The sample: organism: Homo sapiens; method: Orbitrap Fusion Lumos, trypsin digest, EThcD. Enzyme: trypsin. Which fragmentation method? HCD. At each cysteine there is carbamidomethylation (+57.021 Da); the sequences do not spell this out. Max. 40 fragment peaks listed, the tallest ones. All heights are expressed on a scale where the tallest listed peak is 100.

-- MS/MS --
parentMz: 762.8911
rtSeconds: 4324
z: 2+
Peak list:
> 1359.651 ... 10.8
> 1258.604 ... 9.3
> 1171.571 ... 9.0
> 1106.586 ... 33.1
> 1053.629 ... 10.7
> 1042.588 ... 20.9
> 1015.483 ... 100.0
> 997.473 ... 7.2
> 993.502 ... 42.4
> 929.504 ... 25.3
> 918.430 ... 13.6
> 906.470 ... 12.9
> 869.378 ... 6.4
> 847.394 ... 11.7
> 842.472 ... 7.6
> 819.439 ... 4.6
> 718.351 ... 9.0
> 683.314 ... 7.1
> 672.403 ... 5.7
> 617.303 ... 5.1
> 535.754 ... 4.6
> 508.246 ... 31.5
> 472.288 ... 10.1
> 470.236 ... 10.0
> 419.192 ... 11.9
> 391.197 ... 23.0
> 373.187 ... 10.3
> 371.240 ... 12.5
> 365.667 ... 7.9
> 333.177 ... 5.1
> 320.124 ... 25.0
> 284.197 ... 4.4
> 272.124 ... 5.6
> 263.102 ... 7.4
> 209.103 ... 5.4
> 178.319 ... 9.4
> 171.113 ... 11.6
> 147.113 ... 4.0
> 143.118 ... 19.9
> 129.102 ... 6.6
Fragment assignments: 371.240: y3, 472.288: y4, 672.403: y6, 819.439: y7, 906.470: y8, 993.502: y9, 1106.586: y10, 263.102: b2, 320.124: b3, 419.192: b4, 842.472: y8-CH4SO, 929.504: y9-CH4SO, 1042.588: y10-CH4SO, 391.197: a4, 272.124: int(DGV)
Plausible peptides:
1. FDGVISSM[Oxidation]TVTPVR (0.99)
Modifications: oxidation on M8; Chemical formula: C66H109N17O22S; Monoisotopic mass: 1523.7654 Da; Explained intensity: 43%; Bonds covered: 9 of 13; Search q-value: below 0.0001; Measured neutral mass: 1523.768 Da; Residues whose order the peaks leave open: F1-D2, T9-V10, P12-R14